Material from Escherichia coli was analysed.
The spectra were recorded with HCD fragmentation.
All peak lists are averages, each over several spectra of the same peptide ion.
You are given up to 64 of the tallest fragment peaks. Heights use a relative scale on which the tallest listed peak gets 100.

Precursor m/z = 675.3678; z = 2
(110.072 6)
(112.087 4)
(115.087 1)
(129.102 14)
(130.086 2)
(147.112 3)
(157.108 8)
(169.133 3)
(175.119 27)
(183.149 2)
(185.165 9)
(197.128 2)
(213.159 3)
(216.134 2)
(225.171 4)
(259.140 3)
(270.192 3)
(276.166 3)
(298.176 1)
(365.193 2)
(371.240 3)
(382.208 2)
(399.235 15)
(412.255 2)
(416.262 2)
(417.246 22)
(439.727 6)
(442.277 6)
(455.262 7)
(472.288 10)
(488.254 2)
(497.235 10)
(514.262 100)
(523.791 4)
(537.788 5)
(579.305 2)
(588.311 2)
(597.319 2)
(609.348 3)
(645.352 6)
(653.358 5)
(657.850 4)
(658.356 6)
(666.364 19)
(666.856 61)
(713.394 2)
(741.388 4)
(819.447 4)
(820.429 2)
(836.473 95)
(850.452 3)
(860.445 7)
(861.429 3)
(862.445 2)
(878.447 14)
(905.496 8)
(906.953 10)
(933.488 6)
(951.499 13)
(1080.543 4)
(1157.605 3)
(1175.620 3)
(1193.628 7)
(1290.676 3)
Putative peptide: RIEN(deam)GGLHPVTR
Confidence: almost certain
Modified residues: deamidation on N4; Molecular formula: C57H96N20O18; Theoretical neutral mass: 1348.7211 Da; Matched intensity: 80%; Cleavages seen: 9 of 11; Organism: Escherichia coli
Marked peaks:
(110.072 6) immonium H
(112.087 4) immonium R-17
(115.087 1) unassigned
(129.102 14) unassigned
(130.086 2) unassigned
(147.112 3) unassigned
(157.108 8) y1-18
(169.133 3) internal PV-28
(175.119 27) y1
(183.149 2) unassigned
(185.165 9) unassigned
(197.128 2) internal PV
(213.159 3) unassigned
(216.134 2) unassigned
(225.171 4) unassigned
(259.140 3) y2-17
(270.192 3) b2
(276.166 3) y2
(298.176 1) internal PVT
(365.193 2) internal GGLH
(371.240 3) a3
(382.208 2) b3-17
(399.235 15) b3
(412.255 2) unassigned
(416.262 2) unassigned
(417.246 22) unassigned
(439.727 6) b8^2
(442.277 6) unassigned
(455.262 7) y4-17
(472.288 10) y4
(488.254 2) b9^2
(497.235 10) b4-17
(514.262 100) b4
(523.791 4) unassigned
(537.788 5) b10^2
(579.305 2) b11-18^2
(588.311 2) b11^2
(597.319 2) y11^2
(609.348 3) y5
(645.352 6) unassigned
(653.358 5) unassigned
(657.850 4) unassigned
(658.356 6) unassigned
(666.364 19) precursor-18^2
(666.856 61) precursor-17^2
(713.394 2) a7
(741.388 4) b7
(819.447 4) y8-17
(820.429 2) unassigned
(836.473 95) y8
(850.452 3) a8
(860.445 7) b8-18
(861.429 3) b8-17
(862.445 2) b8-17 M+1
(878.447 14) b8
(905.496 8) unassigned
(906.953 10) unassigned
(933.488 6) y9-18
(951.499 13) y9
(1080.543 4) y10
(1157.605 3) b11-18
(1175.620 3) b11
(1193.628 7) y11
(1290.676 3) unassigned